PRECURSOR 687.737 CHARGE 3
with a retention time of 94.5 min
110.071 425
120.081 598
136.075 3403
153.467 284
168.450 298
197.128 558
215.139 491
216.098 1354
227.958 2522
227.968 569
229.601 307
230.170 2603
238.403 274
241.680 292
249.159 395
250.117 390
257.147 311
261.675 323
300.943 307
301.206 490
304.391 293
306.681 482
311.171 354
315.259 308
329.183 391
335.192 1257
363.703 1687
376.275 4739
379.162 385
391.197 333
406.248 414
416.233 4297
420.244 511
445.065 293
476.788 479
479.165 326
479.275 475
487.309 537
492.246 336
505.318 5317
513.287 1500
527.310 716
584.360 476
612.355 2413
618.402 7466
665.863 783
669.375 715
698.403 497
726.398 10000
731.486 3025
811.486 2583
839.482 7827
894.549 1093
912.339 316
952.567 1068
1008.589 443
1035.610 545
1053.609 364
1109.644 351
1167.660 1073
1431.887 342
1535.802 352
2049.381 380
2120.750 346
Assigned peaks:
- b6, 726.398
- b7, 839.482
- y3, 618.402
- y2, 505.318
- y1, 376.275
- b2, 416.233
- imm(Y), 136.075
- y4, 731.486
- tag ion, 230.170
- a7, 811.486
- b4, 612.355
- b3, 513.287
- int. TN, 216.098
- y5, 894.549
- b10, 1167.660
- b8, 952.567
- b5, 669.375
- int. PV, 197.128
- b9-H2O, 1035.610
- y2-H2O, 487.309
- a6, 698.403
- int. IT, 215.139
- b1, 301.206
- a4, 584.360
- y6, 1008.589
- int. ITN, 329.183
- int. TNY, 379.162
- b9, 1053.609
- int. PVGG, 311.171
- y7, 1109.644
- int. ITNY, 492.246
- int. NYL, 391.197
Proposed peptides:
* [TMT6plex]-ADPVGGIITNYLLEK[TMT6plex]	99%
Mods: a TMT 6/10/11-plex tag on the N-terminus and a TMT 6/10/11-plex tag on K15
Molecular formula: C89[13C]8H159N19[15N]2O27
Calculated mass: 2060.1923 Da
Matched intensity: 80%
Bond coverage: 14 of 14
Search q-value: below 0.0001
Taxon: Drosophila melanogaster
Precursor neutral mass: 2060.189 Da
Residues the ladder does not order: none

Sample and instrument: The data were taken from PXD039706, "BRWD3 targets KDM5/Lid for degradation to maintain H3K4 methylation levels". This one is from Drosophila melanogaster. The sample: material: embryos; time: 18-24 h after egg laying; extract: anti-HA immunoprecipitation; mixed conditions: BRWD3-HA IP and Oregon-R control IP, 3 replicates each. Enzyme used for proteolysis: trypsin. The fragmentation method was HCD, and the measurements were made on Orbitrap Fusion.